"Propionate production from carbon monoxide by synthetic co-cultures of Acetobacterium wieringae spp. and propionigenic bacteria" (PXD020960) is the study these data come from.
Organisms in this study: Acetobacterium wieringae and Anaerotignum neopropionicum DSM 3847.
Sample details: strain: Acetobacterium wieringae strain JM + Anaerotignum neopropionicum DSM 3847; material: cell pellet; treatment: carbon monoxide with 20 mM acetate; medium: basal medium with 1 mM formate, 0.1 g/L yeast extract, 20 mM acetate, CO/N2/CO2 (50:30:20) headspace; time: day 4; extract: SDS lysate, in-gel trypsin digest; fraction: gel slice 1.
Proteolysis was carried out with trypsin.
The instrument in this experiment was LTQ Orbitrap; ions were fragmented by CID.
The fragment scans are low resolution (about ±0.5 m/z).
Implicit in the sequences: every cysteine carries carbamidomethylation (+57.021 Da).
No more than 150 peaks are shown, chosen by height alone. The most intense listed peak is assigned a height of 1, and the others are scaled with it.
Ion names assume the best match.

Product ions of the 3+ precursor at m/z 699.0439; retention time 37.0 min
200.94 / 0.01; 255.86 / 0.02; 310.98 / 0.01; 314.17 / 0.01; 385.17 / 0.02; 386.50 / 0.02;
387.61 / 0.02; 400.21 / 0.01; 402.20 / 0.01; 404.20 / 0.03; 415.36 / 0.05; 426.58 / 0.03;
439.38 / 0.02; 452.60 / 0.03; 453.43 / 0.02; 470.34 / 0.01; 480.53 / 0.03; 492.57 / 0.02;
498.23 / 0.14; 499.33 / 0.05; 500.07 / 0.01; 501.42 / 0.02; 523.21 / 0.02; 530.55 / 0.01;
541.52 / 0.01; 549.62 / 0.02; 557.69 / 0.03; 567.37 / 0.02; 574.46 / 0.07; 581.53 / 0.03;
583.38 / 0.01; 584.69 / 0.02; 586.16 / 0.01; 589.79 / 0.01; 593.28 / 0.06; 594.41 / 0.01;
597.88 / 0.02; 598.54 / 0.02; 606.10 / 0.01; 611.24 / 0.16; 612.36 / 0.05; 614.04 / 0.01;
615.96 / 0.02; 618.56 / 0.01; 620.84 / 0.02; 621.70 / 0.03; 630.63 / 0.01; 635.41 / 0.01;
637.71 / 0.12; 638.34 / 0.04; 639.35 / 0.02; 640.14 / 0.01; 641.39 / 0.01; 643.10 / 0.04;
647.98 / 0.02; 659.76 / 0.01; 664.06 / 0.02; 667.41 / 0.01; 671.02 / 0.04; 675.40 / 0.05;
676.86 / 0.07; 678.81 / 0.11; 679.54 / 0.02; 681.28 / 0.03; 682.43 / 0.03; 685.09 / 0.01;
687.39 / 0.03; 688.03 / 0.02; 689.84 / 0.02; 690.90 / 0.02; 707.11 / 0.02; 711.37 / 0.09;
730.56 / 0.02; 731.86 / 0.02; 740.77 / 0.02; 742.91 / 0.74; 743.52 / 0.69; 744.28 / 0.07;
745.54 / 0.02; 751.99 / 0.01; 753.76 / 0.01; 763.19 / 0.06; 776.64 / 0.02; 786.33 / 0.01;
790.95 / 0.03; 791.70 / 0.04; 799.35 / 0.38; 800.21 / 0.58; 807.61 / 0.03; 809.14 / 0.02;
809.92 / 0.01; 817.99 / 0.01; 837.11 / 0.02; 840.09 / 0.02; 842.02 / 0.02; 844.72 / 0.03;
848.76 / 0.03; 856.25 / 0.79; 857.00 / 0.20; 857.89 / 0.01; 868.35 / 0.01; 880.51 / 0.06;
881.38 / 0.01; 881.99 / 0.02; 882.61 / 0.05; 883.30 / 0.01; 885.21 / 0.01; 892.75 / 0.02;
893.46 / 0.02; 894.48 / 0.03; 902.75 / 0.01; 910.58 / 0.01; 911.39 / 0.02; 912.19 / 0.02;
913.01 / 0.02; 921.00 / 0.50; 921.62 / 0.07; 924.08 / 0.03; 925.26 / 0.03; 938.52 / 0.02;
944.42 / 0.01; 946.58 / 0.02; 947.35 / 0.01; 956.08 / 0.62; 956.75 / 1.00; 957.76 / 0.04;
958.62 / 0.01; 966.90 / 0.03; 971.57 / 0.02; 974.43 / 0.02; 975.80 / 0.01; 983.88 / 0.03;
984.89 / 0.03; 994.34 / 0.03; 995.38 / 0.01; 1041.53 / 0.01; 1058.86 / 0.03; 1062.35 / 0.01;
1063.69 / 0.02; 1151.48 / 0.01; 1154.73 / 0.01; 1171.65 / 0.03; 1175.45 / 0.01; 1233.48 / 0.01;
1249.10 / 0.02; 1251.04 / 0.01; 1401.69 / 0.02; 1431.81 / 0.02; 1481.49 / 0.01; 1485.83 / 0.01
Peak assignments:
742.91  y12++
799.35  y13++ +L
856.25  y14++ +I
956.08  y16++ +AE
637.71  y16+++
385.17  b4
498.23  b5 +I
611.24  b6 +L
678.81  b12++
499.33  b5 iso1
612.36  b6 iso1
Best hit: ALAEILPM[Oxidation]QKEDFIGIYK [99%]
Modifications: oxidation on M8 | Monoisotopic mass: 2094.1071 Da | Precursor mass error: +1.3 ppm | Matched intensity: 35% | Bond coverage: 5 of 17 | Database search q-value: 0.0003 | Order not fixed by the main ion series: A1-L2, A3-E4, P7-D12, F13-K18